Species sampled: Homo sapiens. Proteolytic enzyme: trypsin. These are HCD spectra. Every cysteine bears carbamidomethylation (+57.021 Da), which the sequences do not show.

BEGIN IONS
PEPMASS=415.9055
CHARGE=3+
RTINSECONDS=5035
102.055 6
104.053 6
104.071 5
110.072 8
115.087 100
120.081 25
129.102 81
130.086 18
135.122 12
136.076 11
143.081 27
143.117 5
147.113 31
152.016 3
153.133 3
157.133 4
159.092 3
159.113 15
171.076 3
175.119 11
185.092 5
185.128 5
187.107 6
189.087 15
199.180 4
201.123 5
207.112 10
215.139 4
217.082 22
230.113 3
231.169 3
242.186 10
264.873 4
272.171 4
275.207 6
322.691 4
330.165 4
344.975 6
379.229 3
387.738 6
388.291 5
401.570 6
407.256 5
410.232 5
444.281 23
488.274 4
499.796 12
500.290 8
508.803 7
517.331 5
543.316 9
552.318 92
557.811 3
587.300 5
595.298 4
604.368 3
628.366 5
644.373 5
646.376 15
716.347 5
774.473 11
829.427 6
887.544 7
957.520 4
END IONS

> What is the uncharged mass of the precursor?
1244.695 Da, where the mass equals 3 times (m/z − 1.00728).

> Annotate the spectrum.
a1 (115.087), y9^2 (552.318), y1-H2O (129.102), y1 (147.113), b1 (143.081), y7^2 (444.281), int(SE) (217.082), y1-NH3 (130.086), int(SE-CO) (189.087), y5 (646.376), y8-H2O^2 (499.796), y6 (774.473), int(LK) (242.186), y9-H2O^2 (543.316), y8-NH3^2 (500.290), y8^2 (508.803), imm E (102.055), y6^2 (387.738), y2 (275.207), y5-H2O (628.366), precursor-NH3^3 (410.232), y3 (388.291), y4 (517.331), int(SEL) (330.165), b2 (230.113), y6-NH3^2 (379.229)

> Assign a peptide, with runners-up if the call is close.
[Carbamyl]-VSELKEELKK [secure, 99%]

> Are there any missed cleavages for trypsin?
Missed cleavage count: 2; located after K5 and K9.

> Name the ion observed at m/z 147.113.
For m/z 147.113, the assignment is y1: the last residue (K), charge 1+.

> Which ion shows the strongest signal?
Ion a1 is the peak at m/z 115.087: the first residue (V), charge 1+, minus CO.

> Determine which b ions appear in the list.
b1 and b2.